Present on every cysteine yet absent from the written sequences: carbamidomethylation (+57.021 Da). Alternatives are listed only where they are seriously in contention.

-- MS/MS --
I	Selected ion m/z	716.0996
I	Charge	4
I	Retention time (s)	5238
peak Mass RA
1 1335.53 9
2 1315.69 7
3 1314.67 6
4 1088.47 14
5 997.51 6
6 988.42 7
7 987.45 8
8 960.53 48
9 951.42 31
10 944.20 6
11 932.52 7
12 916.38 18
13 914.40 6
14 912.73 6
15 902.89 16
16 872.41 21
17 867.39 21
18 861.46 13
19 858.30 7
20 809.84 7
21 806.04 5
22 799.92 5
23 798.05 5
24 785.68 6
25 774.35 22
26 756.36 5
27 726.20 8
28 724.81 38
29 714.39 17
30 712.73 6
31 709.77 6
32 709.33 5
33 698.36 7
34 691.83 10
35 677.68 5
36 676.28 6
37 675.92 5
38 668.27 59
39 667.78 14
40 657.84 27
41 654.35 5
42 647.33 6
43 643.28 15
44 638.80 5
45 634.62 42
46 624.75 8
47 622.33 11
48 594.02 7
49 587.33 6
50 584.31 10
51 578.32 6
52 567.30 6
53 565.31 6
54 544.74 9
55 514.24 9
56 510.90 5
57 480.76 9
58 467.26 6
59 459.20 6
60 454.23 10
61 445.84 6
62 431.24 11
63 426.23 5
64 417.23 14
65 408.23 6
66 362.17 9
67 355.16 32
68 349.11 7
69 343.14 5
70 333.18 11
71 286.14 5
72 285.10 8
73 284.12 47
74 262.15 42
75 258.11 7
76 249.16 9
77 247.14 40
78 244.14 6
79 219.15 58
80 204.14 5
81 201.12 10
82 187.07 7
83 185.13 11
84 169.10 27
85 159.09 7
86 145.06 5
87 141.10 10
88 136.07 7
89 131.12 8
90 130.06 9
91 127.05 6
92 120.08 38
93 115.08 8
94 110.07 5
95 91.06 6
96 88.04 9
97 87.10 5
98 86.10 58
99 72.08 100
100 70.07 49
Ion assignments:
- 262.15: y2+
- 514.24: y4+
- 643.28: y5+
- 756.36: y6+
- 916.38: y7+
- 987.45: y8+
- 1088.47: y9+
- 544.74: y9++
- 624.75: y10++
- 1335.53: y11+
- 668.27: y11++
- 445.84: y11+++
- 724.81: y12++
- 774.35: y13++
- 867.39: y15++
- 902.89: y16++
- 951.42: y17++
- 634.62: y17+++
- 872.41: y23+++
- 247.14: b2+
- 362.17: b3+
- 333.18: b5++
- 861.46: b7+
- 431.24: b7++
- 960.53: b8+
- 480.76: b8++
- 622.33: b11++
- 1314.67: b12+
- 657.84: b12++
- 244.14: y2-H2O+
- 647.33: b5-H2O+
- 698.36: b13-H2O++
- 219.15: a2+
- 141.10: PA-CO internal
- 169.10: PA internal
- 187.07: AD internal
- 284.12: PAD internal
- 286.14: DAV internal
- 349.11: SCT internal
- 355.16: PADA internal
- 454.23: PADAV internal
- 70.07: imm P
- 72.08: imm V
- 86.10: imm L/I
- 110.07: imm H
- 120.08: imm F
- 1315.69: b12+ 13C
Candidate: FVDFRPVVPADAVISCTACLEHDSR
Confidence: 99%
Could also be: nothing close
Monoisotopic mass: 2860.3636 Da; Error: +2.0 ppm; Intensity explained: 74%; Backbone bonds with an ion: 19 of 24; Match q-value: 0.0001; Source protein: Alpha/beta hydrolase (hydD, I3R523); Protein positions: 179-203; Organism: Haloferax mediterranei; Stretches of unproven order: F1-V2, F4-R5, P6-V7, H22-D23, S24-R25

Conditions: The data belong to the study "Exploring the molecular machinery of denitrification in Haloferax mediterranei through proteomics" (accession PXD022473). The biological source of the sample is Haloferax mediterranei ATCC 33500. Experimental condition: strain: R-4 (ATCC 33500); material: membrane fraction (detergent micelles); genotype: wild type; treatment: anaerobic with 50 mM nitrate (denitrifying); time: 6 days anaerobic incubation; medium: 20% salt water with 0.5% yeast extract; extract: Triton X-100 solubilised membrane proteins; method: reversed-phase peptide LC, positive ESI QTOF, Auto MS/MS. The protease used was trypsin. Fragmentation | CID.